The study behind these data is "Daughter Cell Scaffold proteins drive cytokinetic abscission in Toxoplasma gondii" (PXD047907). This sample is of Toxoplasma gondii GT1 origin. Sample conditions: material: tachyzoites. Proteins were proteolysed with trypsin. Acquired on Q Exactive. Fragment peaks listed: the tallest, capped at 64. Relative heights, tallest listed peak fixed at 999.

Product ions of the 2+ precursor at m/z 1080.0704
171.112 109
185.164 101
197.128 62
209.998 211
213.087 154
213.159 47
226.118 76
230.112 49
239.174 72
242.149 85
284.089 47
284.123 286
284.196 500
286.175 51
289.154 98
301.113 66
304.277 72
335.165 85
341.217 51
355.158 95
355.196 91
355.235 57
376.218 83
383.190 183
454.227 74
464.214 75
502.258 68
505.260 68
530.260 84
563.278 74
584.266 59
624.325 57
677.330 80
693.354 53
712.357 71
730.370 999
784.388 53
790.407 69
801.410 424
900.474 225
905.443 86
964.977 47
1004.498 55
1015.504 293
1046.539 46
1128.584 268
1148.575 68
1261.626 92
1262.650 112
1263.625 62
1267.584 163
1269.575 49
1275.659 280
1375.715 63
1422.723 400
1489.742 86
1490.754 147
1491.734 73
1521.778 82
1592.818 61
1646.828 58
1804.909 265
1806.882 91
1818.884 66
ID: GLLAPDAVFFLDVAPQETQK - almost certain, 99%
PTMs: none; Calculated monoisotopic mass: 2158.1310 Da; Bond coverage: 14 of 19; Protein's organism: Toxoplasma gondii; Precursor neutral mass: 2158.126 Da
Ion assignments:
171.112 109 b_2
185.164 101 unknown
197.128 62 unknown
209.998 211 unknown
213.087 154 int. PD
213.159 47 unknown
226.118 76 int. PQ
230.112 49 int. TQ
239.174 72 unknown
242.149 85 unknown
284.089 47 unknown
284.123 286 int. APD
284.196 500 b_3
286.175 51 unknown
289.154 98 unknown
301.113 66 unknown
304.277 72 unknown
335.165 85 unknown
341.217 51 unknown
355.158 95 int. PQE
355.196 91 unknown
355.235 57 b_4
376.218 83 y_3
383.190 183 int. PDAV
454.227 74 unknown
464.214 75 unknown
502.258 68 unknown
505.260 68 y_4
530.260 84 int. PDAVF
563.278 74 unknown
584.266 59 int. PQETQ
624.325 57 unknown
677.330 80 int. PDAVFF
693.354 53 unknown
712.357 71 y_6-H2O
730.370 999 y_6
784.388 53 y_7-NH3
790.407 69 unknown
801.410 424 y_7
900.474 225 y_8
905.443 86 unknown
964.977 47 unknown
1004.498 55 unknown
1015.504 293 y_9
1046.539 46 unknown
1128.584 268 y_10
1148.575 68 unknown
1261.626 92 unknown
1262.650 112 unknown
1263.625 62 unknown
1267.584 163 unknown
1269.575 49 unknown
1275.659 280 y_11
1375.715 63 unknown
1422.723 400 y_12
1489.742 86 unknown
1490.754 147 unknown
1491.734 73 unknown
1521.778 82 y_13
1592.818 61 y_14
1646.828 58 unknown
1804.909 265 y_16
1806.882 91 unknown
1818.884 66 unknown